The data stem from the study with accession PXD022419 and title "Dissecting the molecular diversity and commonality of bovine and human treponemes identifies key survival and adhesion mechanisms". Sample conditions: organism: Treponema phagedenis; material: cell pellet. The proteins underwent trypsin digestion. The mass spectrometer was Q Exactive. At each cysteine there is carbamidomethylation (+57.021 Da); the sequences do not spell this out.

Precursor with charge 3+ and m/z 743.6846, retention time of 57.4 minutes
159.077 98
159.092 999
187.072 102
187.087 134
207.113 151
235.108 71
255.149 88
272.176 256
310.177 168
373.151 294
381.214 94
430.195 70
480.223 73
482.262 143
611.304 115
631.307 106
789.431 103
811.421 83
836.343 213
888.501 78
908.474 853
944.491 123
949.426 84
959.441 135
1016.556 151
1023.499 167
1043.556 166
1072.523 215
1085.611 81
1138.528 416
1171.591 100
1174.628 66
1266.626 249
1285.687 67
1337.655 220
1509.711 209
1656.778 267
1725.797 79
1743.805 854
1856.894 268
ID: GEWISFGDTKDDPSLEAAYK
ID confidence: high, 90%
Other possibilities: none found
Modified residues: none; Molecular formula: C100H145N23O35; Precursor error: +2.1 ppm; Share of listed intensity explained: 47%; Cleavages seen: 8 of 19; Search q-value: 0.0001; Precursor neutral mass: 2228.032 Da
Annotation: 159.077 [a2], 159.092 [W immonium], 187.072 [b2], 207.113 [SF-CO internal], 235.108 [SF internal], 310.177 [y2], 373.151 [b3], 381.214 [y3], 1337.655 [y12], 1509.711 [y14], 1656.778 [y15], 1725.797 [y16-H2O], 1743.805 [y16], 1856.894 [y17]